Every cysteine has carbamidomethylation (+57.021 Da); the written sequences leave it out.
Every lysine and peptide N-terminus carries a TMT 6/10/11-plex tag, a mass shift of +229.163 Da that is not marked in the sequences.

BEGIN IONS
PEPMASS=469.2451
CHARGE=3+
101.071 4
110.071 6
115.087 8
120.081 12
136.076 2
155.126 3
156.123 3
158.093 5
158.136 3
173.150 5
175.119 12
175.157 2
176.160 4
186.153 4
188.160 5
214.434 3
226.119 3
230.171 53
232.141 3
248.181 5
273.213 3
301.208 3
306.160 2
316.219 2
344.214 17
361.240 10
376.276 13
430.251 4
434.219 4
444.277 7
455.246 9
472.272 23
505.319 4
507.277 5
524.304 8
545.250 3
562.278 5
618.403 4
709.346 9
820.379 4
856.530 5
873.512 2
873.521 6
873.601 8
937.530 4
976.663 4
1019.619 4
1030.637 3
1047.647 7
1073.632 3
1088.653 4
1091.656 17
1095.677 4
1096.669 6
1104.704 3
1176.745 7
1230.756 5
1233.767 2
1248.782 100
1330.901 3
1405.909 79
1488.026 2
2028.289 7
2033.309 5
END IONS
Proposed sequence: NQPQFQQMR (confidence 0.99)
Modifications: only the fixed ones
Explained intensity: 30%
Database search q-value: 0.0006
Observed mass: 1404.713 Da
Order taken from the database: P3-Q4
Assigned peaks: {"101.071": "imm Q", "120.081": "imm F", "158.093": "y1-NH3", "175.119": "y1", "230.171": "cleaved tag", "306.160": "y2", "316.219": "a1", "344.214": "b1", "434.219": "y3", "444.277": "a2", "455.246": "b2-NH3", "472.272": "b2", "545.250": "y4-NH3", "562.278": "y4", "709.346": "y5", "820.379": "y6-NH3"}

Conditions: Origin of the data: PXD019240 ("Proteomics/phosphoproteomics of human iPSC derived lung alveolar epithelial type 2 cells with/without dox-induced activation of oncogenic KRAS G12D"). The sample was sourced from Homo sapiens. Recorded for this sample: strain: iPSC line with NKX2-1 GFP and SFTPC tdTomato reporters; material: iPSC-derived alveolar epithelial type 2 cells; genotype: doxycycline-inducible KRAS G12D in AAVS1; extract: whole proteome; tmt mix: doxycycline vs vehicle. Protein digestion was performed with trypsin. The mass spectrometer was Q Exactive HF-X. Fragments with a clear isotope pattern were recalculated as singly charged ions.